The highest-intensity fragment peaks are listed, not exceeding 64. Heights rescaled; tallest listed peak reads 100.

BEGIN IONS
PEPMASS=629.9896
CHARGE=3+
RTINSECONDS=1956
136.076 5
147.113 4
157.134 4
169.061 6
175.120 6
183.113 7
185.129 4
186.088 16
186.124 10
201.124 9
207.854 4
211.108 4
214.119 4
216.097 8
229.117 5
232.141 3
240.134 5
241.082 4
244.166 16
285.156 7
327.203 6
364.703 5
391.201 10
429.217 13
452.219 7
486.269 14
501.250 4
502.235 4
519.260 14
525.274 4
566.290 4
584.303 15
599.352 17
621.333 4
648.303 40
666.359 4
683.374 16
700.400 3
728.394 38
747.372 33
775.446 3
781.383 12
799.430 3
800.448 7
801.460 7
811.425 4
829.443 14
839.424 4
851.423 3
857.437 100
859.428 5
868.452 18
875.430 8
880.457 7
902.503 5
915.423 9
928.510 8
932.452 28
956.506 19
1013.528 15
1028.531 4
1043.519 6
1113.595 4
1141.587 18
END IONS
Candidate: LRTDLEEVGQVEQM(ox)PK (prob. 0.99)
Modified residues: oxidation on M14; Formula: C79H134N22O29S; Matched intensity: 78%
Explained peaks:
m/z 147.113: y1
m/z 244.166: y2
m/z 391.201: y3
m/z 519.260: y4
m/z 648.303: y5
m/z 747.372: y6
m/z 875.430: y7
m/z 932.452: y8
m/z 186.124: b3++
m/z 486.269: b4
m/z 599.352: b5
m/z 728.394: b6
m/z 364.703: b6++
m/z 857.437: b7
m/z 429.217: b7++
m/z 956.506: b8
m/z 1013.528: b9
m/z 1141.587: b10
m/z 327.203: y3-CH4SO
m/z 501.250: y4-H2O
m/z 502.235: y4-NH3
m/z 584.303: y5-CH4SO
m/z 683.374: y6-CH4SO
m/z 868.452: y8-CH4SO
m/z 915.423: y8-NH3
m/z 839.424: b7-H2O
m/z 700.400: a6
m/z 829.443: a7
m/z 928.510: a8
m/z 1113.595: a10
m/z 186.088: GQ internal
m/z 201.124: DL-CO internal
m/z 229.117: DL internal
m/z 285.156: VGQ internal

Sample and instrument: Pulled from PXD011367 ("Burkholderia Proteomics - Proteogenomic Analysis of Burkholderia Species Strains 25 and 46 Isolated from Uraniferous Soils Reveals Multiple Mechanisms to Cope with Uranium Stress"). The sample material stems from Burkholderia sp. H5.7(2011). Sample details: strain: SRS-46; genome: SAMN08567954; material: cells; treatment: uranyl nitrate; dose: 1000 µM uranium; time: 1 day; medium: 4 M medium with 0.04% yeast extract. Cleavage enzyme: trypsin. What were the spectra measured on? Q Exactive.